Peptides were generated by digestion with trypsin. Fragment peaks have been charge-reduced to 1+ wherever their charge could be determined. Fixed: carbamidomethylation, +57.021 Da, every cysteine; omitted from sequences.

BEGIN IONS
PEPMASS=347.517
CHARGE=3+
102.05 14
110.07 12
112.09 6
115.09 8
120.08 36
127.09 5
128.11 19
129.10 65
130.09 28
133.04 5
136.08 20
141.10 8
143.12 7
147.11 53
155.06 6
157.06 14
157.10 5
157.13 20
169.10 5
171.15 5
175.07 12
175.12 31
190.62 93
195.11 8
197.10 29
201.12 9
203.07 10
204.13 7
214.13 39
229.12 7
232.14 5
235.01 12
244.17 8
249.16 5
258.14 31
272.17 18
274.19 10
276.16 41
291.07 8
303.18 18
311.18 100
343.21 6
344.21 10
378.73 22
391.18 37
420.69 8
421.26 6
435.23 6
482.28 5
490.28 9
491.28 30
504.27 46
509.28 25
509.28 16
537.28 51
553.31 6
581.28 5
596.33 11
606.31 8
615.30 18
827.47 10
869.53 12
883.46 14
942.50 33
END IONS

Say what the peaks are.
y1	147.11
y2	276.16
y3	391.18
y4	504.27
b2	214.13
b3	311.18
b5	537.28
y1-18	129.10
y1-17	130.09
y2-18	258.14
y5-18	615.30
b2-17	197.10
a5	509.28
Imm-E	102.05
Imm-R-17	112.09

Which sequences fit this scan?
GRPPELDEK (confidence 0.99)

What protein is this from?
RNA helicase (LOC104235264, A0A1U7XK12, Nicotiana sylvestris), residues 62 to 70 (other genes whose proteins hold it: 1).